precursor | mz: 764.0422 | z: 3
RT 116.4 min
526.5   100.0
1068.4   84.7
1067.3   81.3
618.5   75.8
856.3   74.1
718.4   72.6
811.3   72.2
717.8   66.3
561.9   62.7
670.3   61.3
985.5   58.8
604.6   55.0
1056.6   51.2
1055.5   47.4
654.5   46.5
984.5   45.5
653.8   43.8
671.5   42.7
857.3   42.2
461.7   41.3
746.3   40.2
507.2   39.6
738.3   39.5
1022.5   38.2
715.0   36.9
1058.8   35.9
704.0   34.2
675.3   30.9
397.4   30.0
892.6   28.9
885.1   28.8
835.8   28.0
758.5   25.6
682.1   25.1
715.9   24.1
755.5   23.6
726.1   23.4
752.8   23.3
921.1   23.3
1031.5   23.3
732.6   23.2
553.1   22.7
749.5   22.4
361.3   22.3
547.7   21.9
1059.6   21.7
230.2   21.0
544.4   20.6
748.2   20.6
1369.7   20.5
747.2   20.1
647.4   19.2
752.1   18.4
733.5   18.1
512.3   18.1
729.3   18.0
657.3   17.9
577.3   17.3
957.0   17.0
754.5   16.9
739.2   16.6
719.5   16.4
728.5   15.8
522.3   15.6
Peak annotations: 397.4 = b_4^2, 461.7 = b_5^2, 507.2 = y_4, 522.3 = b_2, 526.5 = b_6^2, 561.9 = b_7^2, 618.5 = b_8^2, 653.8 = b_9^2, 670.3 = y_5, 717.8 = b_10^2, 749.5 = y_12^2, 811.3 = b_11^2, 856.3 = y_6, 857.3 = y_6 iso1, 885.1 = y_14^2, 892.6 = b_12^2, 921.1 = b_13^2, 984.5 = y_7, 1055.5 = y_8, 1058.8 = b_15^2
Proposed peptide: (+229.16)-YERDEEAIAQWYGQFR [high]
Modifications: a TMT 6/10/11-plex tag on the N-terminus; Elemental formula: C101[13C]4H149N26[15N]O31; Monoisotopic mass: 2289.1017 Da; Error: +1.3 ppm; Share of listed intensity explained: 42%; Bonds covered: 12 of 15; Protein: Sperm flagellar protein 2 (PAPYR_6105, A0ABQ8UKY8); Residues: 840-855

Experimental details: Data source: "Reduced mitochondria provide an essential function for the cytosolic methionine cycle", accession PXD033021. Source species: Paratrimastix pyriformis. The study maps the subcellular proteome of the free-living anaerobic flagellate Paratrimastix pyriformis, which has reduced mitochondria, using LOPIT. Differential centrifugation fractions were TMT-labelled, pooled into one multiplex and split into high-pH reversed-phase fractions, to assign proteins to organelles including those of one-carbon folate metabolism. Conditions of this sample: material: cells; tmt channels: differential centrifugation subcellular fractions (LOPIT). The peptides result from digestion with trypsin. Acquisition details: instrument Orbitrap Fusion, fragmentation CID. Fragments were measured at unit resolution, so match them within 0.5 m/z.